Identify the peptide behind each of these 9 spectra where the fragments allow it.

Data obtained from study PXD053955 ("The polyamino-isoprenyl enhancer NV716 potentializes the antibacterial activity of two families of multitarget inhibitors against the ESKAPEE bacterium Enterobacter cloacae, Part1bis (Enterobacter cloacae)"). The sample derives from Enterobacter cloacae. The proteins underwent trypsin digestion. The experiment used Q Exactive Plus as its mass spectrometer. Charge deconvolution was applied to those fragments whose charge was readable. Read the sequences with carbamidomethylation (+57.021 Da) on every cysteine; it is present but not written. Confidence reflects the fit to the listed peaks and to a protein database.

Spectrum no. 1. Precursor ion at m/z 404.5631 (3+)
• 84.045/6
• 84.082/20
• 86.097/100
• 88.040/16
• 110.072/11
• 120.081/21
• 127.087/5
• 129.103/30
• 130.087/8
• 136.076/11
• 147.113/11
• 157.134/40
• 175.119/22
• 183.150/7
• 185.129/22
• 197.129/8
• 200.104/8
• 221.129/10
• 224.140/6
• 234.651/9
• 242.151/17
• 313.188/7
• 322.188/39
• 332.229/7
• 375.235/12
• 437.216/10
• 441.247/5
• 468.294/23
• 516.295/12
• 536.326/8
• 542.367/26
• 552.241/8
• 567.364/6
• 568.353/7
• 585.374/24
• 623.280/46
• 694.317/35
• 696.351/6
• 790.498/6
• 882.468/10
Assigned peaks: 147.113: y1 +K, 375.235: y3 +GK[+43.0058], 585.374: y5 +PL, 242.151: b2 +LQ, 313.188: b3 +A, 441.247: b4 +Q, 129.103: y1-H2O, 130.087: y1-NH3, 568.353: y5-NH3, 882.468: y8-NH3, 224.140: b2-H2O, 84.045: imm(Q-NH3), 84.082: imm(K-NH3), 86.097: imm(L/I), 88.040: imm(D)
Matches:
  LQAQADPLGK[+43.0058]K - 90%
Mods: carbamylation on K10
Theoretical neutral mass: 1210.6670 Da
Intensity explained: 41%
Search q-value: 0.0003

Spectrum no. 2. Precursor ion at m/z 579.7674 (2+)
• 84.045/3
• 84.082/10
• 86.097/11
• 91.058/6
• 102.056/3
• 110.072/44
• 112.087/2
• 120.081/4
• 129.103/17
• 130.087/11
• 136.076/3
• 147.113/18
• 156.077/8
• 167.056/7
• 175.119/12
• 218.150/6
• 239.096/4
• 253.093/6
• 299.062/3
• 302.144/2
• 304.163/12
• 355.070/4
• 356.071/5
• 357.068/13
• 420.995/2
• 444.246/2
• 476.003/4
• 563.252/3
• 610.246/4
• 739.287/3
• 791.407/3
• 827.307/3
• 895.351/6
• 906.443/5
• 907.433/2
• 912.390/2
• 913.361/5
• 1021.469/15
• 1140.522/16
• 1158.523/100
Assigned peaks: 147.113: y1 +K, 791.407: y7, 906.443: y8 +D, 1021.469: y9 +N[+0.9840], 253.093: b2 +HN[+0.9840], 610.246: b5 +DIE, 739.287: b6 +E, 913.361: b8 +SS, 129.103: y1-H2O, 130.087: y1-NH3, 895.351: b8-H2O, 1158.523: parent, 84.045: imm(E-H2O), 84.082: imm(K-NH3), 86.097: imm(L/I), 102.056: imm(E), 110.072: imm(H)
Matches:
  HN[+0.9840]DIEESSVK - 99%
Mods: deamidation on N2
Theoretical neutral mass: 1157.5200 Da
Intensity explained: 68%
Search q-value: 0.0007
Source protein: Ribosomal RNA large subunit methyltransferase G (rlmG, A0A144FWY2)

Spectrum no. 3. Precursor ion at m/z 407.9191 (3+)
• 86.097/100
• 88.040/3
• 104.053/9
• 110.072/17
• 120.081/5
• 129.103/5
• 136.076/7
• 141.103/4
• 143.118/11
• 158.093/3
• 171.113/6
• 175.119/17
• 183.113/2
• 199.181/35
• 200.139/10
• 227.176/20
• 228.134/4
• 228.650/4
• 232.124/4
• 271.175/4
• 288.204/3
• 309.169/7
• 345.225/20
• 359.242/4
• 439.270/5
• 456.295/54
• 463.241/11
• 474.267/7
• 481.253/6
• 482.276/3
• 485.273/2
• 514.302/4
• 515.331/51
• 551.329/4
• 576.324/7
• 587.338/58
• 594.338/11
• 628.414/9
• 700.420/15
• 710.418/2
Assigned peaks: 175.119: y1 +R, 288.204: y2 +L, 345.225: y3 +G, 515.331: y5 +GL, 628.414: y6 +L, 309.169: b2 +HK[+43.0058], 481.253: b4 +AT, 594.338: b5 +L, 439.270: b8²⁺ +LGL, 158.093: y1-NH3, 271.175: y2-NH3, 463.241: b4-H2O, 232.124: b4-H2O²⁺, 576.324: b5-H2O, 143.118: LG-CO internal, 171.113: LG internal, 199.181: LL-CO internal, 227.176: LL internal, 228.134: GLG internal, 86.097: imm(L/I), 110.072: imm(H)
Matches:
  HK[+43.0058]ATLLGLGLR - 60%
  [+43.0058]-HKATLLGLGLR - 25%
The fragments leave the site open.
Source protein: Large ribosomal subunit protein uL30 (rpmD, A0A094YB67)

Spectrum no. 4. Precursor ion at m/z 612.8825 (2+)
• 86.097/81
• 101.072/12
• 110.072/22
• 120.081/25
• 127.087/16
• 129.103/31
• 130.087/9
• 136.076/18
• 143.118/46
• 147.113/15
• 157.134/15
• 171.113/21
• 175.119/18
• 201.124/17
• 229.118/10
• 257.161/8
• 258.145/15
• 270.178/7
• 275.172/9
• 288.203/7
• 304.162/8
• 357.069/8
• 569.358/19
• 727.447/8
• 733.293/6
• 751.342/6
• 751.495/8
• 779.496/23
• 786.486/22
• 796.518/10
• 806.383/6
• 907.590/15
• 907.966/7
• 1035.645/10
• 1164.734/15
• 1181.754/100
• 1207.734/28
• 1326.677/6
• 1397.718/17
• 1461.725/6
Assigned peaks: 147.113: y1 +K, 275.172: y2 +Q, 569.358: b4, 779.496: b6 +PI, 129.103: y1-H2O, 130.087: y1-NH3, 257.161: y2-H2O, 258.145: y2-NH3, 751.495: a6, 86.097: imm(L/I), 101.072: imm(Q)
Matches:
  RLLWPIK[+43.0058]QK - 90%
Mods: carbamylation on K7
Theoretical neutral mass: 1223.7503 Da
Intensity explained: 31%
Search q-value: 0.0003

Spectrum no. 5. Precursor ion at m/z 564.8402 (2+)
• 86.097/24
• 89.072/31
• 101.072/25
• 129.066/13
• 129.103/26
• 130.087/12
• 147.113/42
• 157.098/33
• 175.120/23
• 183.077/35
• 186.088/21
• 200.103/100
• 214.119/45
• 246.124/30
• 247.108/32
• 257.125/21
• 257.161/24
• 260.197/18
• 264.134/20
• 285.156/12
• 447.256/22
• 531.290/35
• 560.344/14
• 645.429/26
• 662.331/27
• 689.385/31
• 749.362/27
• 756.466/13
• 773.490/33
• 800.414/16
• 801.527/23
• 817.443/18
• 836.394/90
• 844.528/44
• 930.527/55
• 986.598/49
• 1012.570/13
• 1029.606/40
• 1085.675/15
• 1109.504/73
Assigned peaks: none made
Matches: no peptide assigned

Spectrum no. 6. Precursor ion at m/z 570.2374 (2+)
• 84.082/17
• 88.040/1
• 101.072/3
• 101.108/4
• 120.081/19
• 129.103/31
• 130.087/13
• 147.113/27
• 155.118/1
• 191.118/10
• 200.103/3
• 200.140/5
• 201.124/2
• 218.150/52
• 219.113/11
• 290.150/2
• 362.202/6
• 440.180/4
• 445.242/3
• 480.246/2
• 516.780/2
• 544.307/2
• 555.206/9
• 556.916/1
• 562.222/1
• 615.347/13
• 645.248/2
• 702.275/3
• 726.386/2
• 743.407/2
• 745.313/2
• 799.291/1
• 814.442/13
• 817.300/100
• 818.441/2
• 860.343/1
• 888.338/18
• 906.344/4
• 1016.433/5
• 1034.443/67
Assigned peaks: none made
Matches: no confident match

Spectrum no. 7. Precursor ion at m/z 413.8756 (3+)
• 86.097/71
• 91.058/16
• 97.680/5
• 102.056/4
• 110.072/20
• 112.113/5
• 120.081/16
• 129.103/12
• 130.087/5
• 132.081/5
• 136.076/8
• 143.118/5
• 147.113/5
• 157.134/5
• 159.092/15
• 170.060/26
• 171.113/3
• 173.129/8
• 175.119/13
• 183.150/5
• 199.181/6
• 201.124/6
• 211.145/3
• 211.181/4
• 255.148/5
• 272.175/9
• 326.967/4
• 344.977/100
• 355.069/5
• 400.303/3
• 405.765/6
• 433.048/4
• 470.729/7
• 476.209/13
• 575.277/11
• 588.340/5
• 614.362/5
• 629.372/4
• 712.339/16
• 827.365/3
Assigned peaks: 175.119: y1 +R, 476.209: y4 +EGS[+27.9949], 575.277: y5 +V, 712.339: y6 +H, 827.365: y7 +D, 470.729: y8²⁺ +L, 272.175: a2, 86.097: imm(L/I), 102.056: imm(E), 110.072: imm(H), 159.092: imm(W)
Matches:
  WILDHVEGS[+27.9949]R - 85%
Mods: formylation on S9
Theoretical neutral mass: 1238.6044 Da
Intensity explained: 39%
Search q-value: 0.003
Source protein: Glycerol kinase (glpK, A0ABD0BJI0)

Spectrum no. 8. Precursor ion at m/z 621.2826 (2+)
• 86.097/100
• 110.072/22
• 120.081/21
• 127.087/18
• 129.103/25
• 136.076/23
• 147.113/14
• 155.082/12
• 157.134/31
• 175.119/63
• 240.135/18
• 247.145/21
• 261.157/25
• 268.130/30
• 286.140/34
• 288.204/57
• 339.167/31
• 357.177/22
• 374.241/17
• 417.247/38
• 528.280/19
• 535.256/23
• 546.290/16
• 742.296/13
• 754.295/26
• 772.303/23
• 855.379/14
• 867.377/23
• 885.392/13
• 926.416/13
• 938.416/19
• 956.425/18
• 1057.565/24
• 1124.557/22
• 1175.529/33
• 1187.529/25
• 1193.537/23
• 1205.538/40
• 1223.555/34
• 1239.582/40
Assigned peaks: 175.119: y1 +R, 288.204: y2 +I, 417.247: y3 +E, 546.290: y4 +E, 772.303: y6 +SD[+23.9581], 885.392: y7 +L, 956.425: y8 +A, 535.256: y9²⁺ +L, 286.140: b3 +DGL, 357.177: b4 +A, 528.280: y4-H2O, 754.295: y6-H2O, 867.377: y7-H2O, 938.416: y8-H2O, 268.130: b3-H2O, 339.167: b4-H2O, 86.097: imm(L/I)
Matches:
  DGLALSDEEIR plus an aluminium ion in place of three protons (+23.958 Da), site not determined - 90%
Source protein: Thymidine phosphorylase (deoA, A0A7H8UCJ4)

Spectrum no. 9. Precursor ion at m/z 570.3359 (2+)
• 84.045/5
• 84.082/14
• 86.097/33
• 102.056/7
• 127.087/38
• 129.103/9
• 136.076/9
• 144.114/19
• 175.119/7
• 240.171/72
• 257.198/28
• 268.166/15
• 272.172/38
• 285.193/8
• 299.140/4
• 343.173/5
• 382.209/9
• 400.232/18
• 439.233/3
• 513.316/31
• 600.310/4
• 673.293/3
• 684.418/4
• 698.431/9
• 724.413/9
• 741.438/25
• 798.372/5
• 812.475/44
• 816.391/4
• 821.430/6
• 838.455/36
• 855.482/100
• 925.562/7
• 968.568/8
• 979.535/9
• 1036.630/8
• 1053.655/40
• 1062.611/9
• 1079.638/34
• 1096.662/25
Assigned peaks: 175.119: y1 +R, 741.438: y6, 724.413: y6-NH3, 382.209: b4-NH3, 84.045: imm(E-H2O), 84.082: imm(K-NH3), 86.097: imm(L/I), 102.056: imm(E)
Matches:
  KAAQRIPAER - 20%
  [+43.0058]-RTVINPLQR - 15%
More than one peptide fits the precursor and some of the fragments.